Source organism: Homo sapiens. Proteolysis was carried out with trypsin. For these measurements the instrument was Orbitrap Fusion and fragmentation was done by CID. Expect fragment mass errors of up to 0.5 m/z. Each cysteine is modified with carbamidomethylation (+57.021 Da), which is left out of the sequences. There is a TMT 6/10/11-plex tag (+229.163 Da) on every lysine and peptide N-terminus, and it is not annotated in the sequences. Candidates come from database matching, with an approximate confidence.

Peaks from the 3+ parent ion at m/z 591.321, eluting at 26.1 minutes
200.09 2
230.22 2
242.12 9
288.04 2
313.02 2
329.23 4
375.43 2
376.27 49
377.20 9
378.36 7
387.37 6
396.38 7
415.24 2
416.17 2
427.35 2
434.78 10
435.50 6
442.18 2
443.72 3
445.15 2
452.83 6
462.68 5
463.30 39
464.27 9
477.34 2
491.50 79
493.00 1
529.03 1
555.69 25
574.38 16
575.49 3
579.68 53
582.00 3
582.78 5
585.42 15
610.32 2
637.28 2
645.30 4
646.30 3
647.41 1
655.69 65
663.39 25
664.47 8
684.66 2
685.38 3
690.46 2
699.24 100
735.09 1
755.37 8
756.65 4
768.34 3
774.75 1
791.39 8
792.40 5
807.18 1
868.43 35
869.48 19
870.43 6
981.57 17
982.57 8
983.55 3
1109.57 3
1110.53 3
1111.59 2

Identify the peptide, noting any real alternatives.
MCYAIIQAESK (very high, 99%)

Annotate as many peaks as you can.
b10++	699.24
b6++	491.50
b9++	655.69
y1+	376.27
y2+	463.30
b5+	868.43
b7++	555.69
y4+	663.39
b5+ isotope	869.48
b6+	981.57
y3-H2O+	574.38
parent-H2O+++	585.42
b5++	434.78
y2+ isotope	464.27
y1+ isotope	377.20
b6+ isotope	982.57
y5+	791.39
y4+ isotope	664.47
b4+	755.37
y5++	396.38
y6++	452.83
y5-H2O++	387.37
y5+ isotope	792.40
y4-H2O+	645.30
b7+	1109.57
y3-H2O+ isotope	575.49
b8-H2O++	582.00

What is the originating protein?
MIF4G domain-containing protein (MIF4GD, A9UHW6), residues 58 to 68.

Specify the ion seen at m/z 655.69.
You are looking at b9++ at m/z 655.69, which corresponds to the first 9 residues (MCYAIIQAE), charge 2+.